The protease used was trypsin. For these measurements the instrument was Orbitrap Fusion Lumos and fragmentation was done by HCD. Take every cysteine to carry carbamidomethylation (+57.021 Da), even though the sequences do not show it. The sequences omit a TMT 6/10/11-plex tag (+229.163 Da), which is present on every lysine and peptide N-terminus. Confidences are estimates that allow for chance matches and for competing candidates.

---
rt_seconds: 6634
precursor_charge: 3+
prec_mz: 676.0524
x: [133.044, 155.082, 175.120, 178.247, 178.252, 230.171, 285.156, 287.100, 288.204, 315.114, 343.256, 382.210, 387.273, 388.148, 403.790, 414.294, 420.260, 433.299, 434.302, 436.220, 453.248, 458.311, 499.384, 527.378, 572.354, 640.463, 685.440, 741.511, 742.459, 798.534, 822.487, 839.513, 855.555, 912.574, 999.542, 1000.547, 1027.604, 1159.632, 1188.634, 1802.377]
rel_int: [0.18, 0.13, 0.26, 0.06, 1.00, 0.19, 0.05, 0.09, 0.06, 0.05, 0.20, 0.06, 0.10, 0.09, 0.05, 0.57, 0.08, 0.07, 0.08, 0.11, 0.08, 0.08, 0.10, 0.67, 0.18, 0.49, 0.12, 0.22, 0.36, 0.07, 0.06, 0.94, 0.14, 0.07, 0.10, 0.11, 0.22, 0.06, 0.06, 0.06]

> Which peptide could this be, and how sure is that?
LAILTGGGDCPGLNAVIR
Estimated probability: 99%

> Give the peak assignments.
175.120 is y1 | 288.204 is y2 | 387.273 is y3 | 458.311 is y4 | 572.354 is y5 | 685.440 is y6 | 742.459 is y7 | 839.513 is y8 | 420.260 is y8^2+ | 999.542 is y9 | 343.256 is b1 | 414.294 is b2 | 527.378 is b3 | 640.463 is b4 | 741.511 is b5 | 798.534 is b6 | 855.555 is b7 | 912.574 is b8 | 1027.604 is b9 | 822.487 is y8-NH3 | 499.384 is a3 | 155.082 is PG internal | 285.156 is GLN internal | 287.100 is GGGD internal | 315.114 is CPG internal | 382.210 is PGLN internal | 453.248 is PGLNA internal | 133.044 is imm C(cam) | 230.171 is tag ion | 1000.547 is y9 isotope

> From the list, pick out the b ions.
b1, b2, b3, b4, b5, b6, b7, b8 and b9.

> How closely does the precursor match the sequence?
The error is +5.4 ppm relative to the theoretical m/z of 676.0487.

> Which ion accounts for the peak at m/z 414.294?
For m/z 414.294, the assignment is b2: the first 2 residues (LA), charge 1+.

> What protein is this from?
ATP-dependent 6-phosphofructokinase (pfkA, B8FUE2), residues 18 to 35.